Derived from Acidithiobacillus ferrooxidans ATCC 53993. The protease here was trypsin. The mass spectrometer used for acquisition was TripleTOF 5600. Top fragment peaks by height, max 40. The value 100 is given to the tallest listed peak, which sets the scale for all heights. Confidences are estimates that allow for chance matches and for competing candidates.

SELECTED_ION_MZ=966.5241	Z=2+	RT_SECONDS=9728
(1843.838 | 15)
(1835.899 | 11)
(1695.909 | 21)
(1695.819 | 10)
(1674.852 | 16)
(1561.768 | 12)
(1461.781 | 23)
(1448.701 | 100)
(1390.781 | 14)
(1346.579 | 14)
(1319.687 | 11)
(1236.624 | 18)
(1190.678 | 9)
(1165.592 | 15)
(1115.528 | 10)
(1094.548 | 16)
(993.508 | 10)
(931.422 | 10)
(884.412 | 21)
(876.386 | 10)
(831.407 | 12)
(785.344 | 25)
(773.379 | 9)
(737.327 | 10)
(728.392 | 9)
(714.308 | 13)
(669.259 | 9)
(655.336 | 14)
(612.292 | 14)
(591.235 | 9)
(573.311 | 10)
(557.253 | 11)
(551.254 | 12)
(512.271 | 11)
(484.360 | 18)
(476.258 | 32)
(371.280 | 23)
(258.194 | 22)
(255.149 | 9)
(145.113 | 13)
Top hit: [+144.1021]-LLLPDAATGVVFDGFPR (secure)
Mods: an iTRAQ 4-plex tag on the N-terminus
Formula: C88[13C]3H142N21[15N]O24
Error: -15.6 ppm
Share of listed intensity explained: 45%
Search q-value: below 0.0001
Taxon: Acidithiobacillus ferrooxidans
Precursor neutral mass: 1931.034 Da
Order taken from the database: P4-D5, G9-D13, G14-R17
Ion assignments: y14+ (1448.701) | y4+ (476.258) | b2+ (371.280) | b1+ (258.194) | y12+ (1236.624) | b3+ (484.360) | y10+ (1094.548) | y16+ (1674.852) | y11+ (1165.592) | y15+ (1561.768) | y9+ (993.508) | y2-NH3+ (255.149)